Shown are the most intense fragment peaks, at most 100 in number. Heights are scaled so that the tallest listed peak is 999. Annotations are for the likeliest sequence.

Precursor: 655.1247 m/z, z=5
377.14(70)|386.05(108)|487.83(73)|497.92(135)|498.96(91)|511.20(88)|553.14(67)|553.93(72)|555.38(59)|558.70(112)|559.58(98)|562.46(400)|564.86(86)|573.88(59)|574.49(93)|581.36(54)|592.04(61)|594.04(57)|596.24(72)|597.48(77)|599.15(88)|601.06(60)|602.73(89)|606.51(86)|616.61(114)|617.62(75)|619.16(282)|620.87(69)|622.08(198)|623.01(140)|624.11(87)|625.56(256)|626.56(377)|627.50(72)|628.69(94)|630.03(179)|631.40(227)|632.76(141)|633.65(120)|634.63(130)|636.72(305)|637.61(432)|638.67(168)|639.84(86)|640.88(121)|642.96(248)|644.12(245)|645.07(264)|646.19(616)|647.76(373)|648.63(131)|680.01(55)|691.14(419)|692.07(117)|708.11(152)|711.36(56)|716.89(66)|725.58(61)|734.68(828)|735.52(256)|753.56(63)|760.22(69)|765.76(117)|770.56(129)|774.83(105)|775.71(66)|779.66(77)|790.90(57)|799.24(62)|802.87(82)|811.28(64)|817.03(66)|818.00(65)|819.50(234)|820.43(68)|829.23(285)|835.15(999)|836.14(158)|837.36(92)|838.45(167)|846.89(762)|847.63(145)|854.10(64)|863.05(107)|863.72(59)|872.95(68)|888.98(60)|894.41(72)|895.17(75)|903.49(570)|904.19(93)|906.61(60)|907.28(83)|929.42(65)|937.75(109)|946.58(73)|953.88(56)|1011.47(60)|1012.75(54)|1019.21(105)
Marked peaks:
497.92  y9(2+)
562.46  y10(2+)
647.76  y19(3+) or y12(2+)
691.14  y13(2+)
734.68  y14(2+)
770.56  b6
790.90  y15(2+)
819.50  y16(2+)
835.15  y25(3+)
846.89  b16(2+)
863.05  y17(2+)
906.61  y18(2+)
907.28  y8
946.58  b18(2+)
Likeliest peptide: KRQEEVPAAHGQESSGLSSGLESSGFESKPR (very strong, 99%)
Mods: none; Molecular formula: C136H219N43O51; Precursor error: +0.2 ppm; Matched intensity: 30%; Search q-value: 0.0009; Residues whose order the peaks leave open: K1-V6, P7-E13, S19-L21, S24-R31

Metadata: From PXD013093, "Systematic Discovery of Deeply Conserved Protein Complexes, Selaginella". The sample was taken from Selaginella moellendorffii. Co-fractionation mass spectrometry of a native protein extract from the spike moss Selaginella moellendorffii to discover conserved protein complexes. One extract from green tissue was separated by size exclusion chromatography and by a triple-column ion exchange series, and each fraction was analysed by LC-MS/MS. Peptides were produced with trypsin as the protease. Instrument used: Orbitrap Fusion Lumos. Fragment m/z values are accurate only to about 0.5.